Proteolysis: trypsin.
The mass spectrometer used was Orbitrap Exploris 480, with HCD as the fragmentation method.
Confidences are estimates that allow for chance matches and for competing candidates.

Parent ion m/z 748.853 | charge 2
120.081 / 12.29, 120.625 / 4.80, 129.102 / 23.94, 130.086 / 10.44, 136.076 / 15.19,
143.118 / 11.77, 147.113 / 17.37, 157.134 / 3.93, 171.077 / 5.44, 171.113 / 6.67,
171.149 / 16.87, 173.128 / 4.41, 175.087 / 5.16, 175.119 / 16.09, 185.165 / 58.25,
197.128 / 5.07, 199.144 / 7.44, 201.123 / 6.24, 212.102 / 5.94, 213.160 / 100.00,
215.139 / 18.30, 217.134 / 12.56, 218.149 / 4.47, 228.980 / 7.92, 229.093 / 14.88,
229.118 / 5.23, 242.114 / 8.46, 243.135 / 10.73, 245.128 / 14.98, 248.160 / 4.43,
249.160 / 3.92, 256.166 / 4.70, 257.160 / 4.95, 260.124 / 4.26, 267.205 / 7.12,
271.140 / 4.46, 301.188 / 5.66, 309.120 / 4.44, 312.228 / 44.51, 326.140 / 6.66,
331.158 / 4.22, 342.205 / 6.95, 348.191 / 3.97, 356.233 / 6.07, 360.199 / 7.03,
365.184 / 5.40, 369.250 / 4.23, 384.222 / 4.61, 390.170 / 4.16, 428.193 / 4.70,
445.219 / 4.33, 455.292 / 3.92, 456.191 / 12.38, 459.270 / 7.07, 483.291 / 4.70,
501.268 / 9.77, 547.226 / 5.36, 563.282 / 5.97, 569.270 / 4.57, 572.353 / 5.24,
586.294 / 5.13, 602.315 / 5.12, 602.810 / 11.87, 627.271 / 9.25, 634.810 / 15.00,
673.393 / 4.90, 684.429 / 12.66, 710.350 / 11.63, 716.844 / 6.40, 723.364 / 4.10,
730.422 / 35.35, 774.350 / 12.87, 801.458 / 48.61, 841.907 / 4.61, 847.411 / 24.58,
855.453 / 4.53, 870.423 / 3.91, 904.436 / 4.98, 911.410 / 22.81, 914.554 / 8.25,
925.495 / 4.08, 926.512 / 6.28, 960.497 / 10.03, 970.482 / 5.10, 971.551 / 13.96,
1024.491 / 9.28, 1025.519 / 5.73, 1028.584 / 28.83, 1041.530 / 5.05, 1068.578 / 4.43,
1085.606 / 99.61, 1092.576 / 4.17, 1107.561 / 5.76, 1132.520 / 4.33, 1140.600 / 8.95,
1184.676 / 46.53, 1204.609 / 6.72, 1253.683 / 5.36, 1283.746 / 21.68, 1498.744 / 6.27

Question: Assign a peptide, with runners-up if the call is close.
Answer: GGNPFIHFFDM[+15.9949]AK, probability 0.99

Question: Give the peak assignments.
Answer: {"120.081": "imm. F", "129.102": "y1-H2O", "130.086": "y1-NH3", "147.113": "y1", "201.123": "y2-NH3", "218.149": "y2", "229.093": "b3", "301.188": "y3-CH4SO", "309.120": "b4-NH3", "326.140": "b4", "365.184": "y3", "456.191": "b5-NH3", "563.282": "y5-CH4SO", "569.270": "b6-NH3", "586.294": "b6", "602.810": "y10-CH4SO++", "627.271": "y5", "634.810": "y10++", "710.350": "y6-CH4SO", "723.364": "b7", "774.350": "y6", "847.411": "y7-CH4SO", "870.423": "b8", "911.410": "y7", "960.497": "y8-CH4SO", "1024.491": "y8", "1107.561": "y9-CH4SO", "1132.520": "b10", "1204.609": "y10-CH4SO"}
Likely interfering peptide: VIVVGGGIAGTIVANR [z=2] - y1 175.119, b2 213.160, b3 312.228, y3 360.199, y5 572.353, y6 673.393, y7 730.422, y8 801.458, y11 1028.584, y12 1085.606, y13 1184.676, y14 1283.746